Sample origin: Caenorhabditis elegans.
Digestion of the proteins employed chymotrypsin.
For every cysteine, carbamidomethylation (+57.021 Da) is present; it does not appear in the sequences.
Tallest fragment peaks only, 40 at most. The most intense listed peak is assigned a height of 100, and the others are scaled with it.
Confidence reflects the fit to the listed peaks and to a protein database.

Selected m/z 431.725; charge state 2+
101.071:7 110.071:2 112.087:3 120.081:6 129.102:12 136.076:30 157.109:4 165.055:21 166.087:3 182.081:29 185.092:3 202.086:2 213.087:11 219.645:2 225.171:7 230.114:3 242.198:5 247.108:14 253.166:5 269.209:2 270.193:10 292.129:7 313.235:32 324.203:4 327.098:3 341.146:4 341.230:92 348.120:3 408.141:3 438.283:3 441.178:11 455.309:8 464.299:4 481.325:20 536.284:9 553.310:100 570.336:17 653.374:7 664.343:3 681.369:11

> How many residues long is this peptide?
7 residues in total.

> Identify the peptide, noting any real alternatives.
  RLAPDQY - confident

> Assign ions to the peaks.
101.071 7 imm(Q)
110.071 2 ?
112.087 3 imm(R-NH3)
120.081 6 ?
129.102 12 ?
136.076 30 imm(Y)
157.109 4 ?
165.055 21 ?
166.087 3 ?
182.081 29 y1
185.092 3 internal PD-CO
202.086 2 ?
213.087 11 internal PD
219.645 2 b4(2+)
225.171 7 ?
230.114 3 ?
242.198 5 a2
247.108 14 ?
253.166 5 b2-NH3
269.209 2 ?
270.193 10 b2
292.129 7 y2-H2O
313.235 32 a3
324.203 4 b3-NH3
327.098 3 ?
341.146 4 internal PDQ
341.230 92 b3
348.120 3 ?
408.141 3 y3-NH3
438.283 3 b4
441.178 11 ?
455.309 8 ?
464.299 4 ?
481.325 20 ?
536.284 9 b5-NH3
553.310 100 b5
570.336 17 ?
653.374 7 a6
664.343 3 b6-NH3
681.369 11 b6

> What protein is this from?
Nucleolar protein 56 (nol-56, Q21276), residues 205 to 211.